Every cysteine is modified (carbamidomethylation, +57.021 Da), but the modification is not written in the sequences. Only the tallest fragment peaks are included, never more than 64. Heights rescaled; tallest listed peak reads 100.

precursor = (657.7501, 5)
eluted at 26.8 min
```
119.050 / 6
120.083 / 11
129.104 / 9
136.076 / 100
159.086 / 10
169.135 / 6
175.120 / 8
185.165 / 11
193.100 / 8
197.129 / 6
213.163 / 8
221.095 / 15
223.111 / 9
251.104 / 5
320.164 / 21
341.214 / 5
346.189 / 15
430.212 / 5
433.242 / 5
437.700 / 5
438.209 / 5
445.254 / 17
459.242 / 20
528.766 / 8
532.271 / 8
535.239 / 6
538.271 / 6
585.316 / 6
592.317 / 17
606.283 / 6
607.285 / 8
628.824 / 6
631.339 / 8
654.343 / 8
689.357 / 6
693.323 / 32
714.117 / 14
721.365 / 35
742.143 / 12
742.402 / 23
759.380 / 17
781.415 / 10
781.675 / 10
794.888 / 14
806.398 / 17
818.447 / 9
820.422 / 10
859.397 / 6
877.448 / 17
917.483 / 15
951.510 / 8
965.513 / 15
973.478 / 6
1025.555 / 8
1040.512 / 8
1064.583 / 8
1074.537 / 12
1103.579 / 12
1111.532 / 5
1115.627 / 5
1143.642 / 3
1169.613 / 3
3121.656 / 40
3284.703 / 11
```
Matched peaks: 175.120 (y1 +R), 346.189 (y3 +GN), 445.254 (y4 +V), 592.317 (y5 +F), 721.365 (y6 +E), 820.422 (y7 +V), 917.483 (y8 +P), 459.242 (y8^2), 951.510 (y24^3), 3121.656 (y27 +GVI), 221.095 (b2 +YG), 320.164 (b3 +V), 433.242 (b4 +I), 628.824 (y11-17^2), 193.100 (a2), 654.343 (precursor-17^5), 169.135 (int(PV-28)), 197.129 (int(PV)), 120.083 (F immonium), 136.076 (Y immonium)
First choice: YGVIVHDRDTPNLIDRFVEKPVEFVGNR
Confidence: 0.90
Other possibilities: none found
Modified residues: none | Chemical formula: C148H230N42O43 | Theoretical neutral mass: 3283.7102 Da | Intensity explained: 47% | Bonds covered: 11 of 27
Looks chimeric with: GHSHIVQDVTISADGAYALSASWDK, charge 4, m/z 657.82; its peaks: 693.323 (y6), 877.448 (y8), 1040.512 (y9), 1074.537 (b10)

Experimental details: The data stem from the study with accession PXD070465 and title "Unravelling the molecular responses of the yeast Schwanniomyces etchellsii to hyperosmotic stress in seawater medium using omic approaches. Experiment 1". Sample details: organism: Schwanniomyces etchellsii; strain: CECT 11406; material: yeast cells. The sample was digested using trypsin. These spectra were measured on TripleTOF 6600+.